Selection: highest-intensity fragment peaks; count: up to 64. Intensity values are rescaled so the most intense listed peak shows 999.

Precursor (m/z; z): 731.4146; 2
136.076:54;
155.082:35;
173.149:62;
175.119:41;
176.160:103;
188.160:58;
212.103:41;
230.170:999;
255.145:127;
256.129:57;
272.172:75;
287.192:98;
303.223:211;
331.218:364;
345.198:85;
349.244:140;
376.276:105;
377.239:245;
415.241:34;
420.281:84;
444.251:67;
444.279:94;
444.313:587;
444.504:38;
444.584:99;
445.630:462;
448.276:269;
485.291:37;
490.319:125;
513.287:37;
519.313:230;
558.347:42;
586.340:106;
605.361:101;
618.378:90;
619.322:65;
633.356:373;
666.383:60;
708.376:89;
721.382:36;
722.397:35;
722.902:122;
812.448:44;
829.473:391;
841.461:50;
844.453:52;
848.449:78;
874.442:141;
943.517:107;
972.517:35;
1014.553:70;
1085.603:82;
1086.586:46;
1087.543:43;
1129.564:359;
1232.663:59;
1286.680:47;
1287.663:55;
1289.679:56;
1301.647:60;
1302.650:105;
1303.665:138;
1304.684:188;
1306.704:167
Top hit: (+229.16)-FAANPNQNK(+229.16) (very high, 99%)
Chemical formula: C59[13C]8H106N16[15N]2O18
Monoisotopic mass: 1460.8142 Da
Mass error: +0.3 ppm
Share of listed intensity explained: 42%
Protein's organism: Rattus norvegicus
Neutral mass: 1460.815 Da
Residues whose order the peaks leave open: P5-N6
Fragment annotation: {"230.170": "intact tag", "829.473": "y5", "633.356": "b4", "448.276": "b2", "377.239": "b1", "519.313": "b3", "349.244": "a1", "490.319": "y2", "722.902": "precursor-NH3++", "943.517": "y6", "376.276": "y1", "605.361": "a4", "618.378": "y3", "420.281": "a2", "1014.553": "y7", "844.453": "b6", "812.448": "y5-NH3", "972.517": "b7", "415.241": "y5++"}

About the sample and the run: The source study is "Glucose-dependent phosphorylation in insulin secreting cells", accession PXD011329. This one is from Rattus norvegicus. Sample details: strain: INS-1E; material: cell lysate; medium: Krebs-Ringer bicarbonate HEPES buffer; multiplexed conditions: high glucose 16.7 mM and low glucose 2.5 mM at 5, 30 and 60 min. The enzyme used for digestion was trypsin. Mass spectrometer: LTQ Orbitrap Elite.